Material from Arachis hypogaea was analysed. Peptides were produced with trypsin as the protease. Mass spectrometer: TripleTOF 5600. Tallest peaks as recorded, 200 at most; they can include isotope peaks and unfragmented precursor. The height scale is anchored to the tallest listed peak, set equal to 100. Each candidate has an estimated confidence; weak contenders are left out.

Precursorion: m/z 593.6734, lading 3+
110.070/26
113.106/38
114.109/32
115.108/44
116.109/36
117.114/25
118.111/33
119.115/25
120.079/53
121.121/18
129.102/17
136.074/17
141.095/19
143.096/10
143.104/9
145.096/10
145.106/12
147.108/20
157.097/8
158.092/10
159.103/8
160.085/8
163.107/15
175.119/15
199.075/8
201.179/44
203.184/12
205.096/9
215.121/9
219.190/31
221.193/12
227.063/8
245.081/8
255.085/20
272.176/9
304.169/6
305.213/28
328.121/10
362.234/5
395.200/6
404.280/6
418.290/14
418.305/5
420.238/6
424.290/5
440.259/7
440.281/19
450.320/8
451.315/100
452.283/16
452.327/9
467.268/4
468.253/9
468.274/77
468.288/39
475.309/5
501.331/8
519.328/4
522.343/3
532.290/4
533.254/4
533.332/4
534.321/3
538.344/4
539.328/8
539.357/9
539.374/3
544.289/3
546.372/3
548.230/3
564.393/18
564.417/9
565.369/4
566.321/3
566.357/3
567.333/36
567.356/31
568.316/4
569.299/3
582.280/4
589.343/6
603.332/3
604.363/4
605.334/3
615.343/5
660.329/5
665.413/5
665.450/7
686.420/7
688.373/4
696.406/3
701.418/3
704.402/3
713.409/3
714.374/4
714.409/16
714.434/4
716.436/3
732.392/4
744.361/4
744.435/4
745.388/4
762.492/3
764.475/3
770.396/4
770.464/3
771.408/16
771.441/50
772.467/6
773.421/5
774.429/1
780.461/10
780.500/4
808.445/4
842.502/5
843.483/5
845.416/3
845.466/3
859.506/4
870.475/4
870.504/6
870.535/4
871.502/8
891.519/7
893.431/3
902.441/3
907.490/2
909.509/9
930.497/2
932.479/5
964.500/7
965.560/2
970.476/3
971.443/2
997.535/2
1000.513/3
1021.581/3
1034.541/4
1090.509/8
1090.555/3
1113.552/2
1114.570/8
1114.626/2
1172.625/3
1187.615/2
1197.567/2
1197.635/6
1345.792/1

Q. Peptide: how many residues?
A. It has 10 residues.

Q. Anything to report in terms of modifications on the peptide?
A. Yes, an iTRAQ 8-plex tag on the N-terminus and an iTRAQ 8-plex tag on K10.

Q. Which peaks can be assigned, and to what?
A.
ion	m/z
reporter ion	113.106
reporter ion	114.109
reporter ion	115.108
reporter ion	116.109
reporter ion	117.114
reporter ion	118.111
reporter ion	119.115
reporter ion	121.121
imm Y	136.074
whole tag	305.213
a1	440.281
y1	451.315
b1	468.274
a2	539.357
y2	564.393
b2	567.333
y3	665.450
a3	686.420
b3-18	696.406
b3	714.409
b4	771.441
y4	780.461
a5	842.502
b5	870.504
y5-18	891.519
y5	909.509
b7	1114.570

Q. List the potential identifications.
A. [iTRAQ8plex]-YVFGVEDTLK[iTRAQ8plex]
Probability correct: 0.99
Alternatives: none found

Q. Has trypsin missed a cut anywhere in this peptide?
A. None present.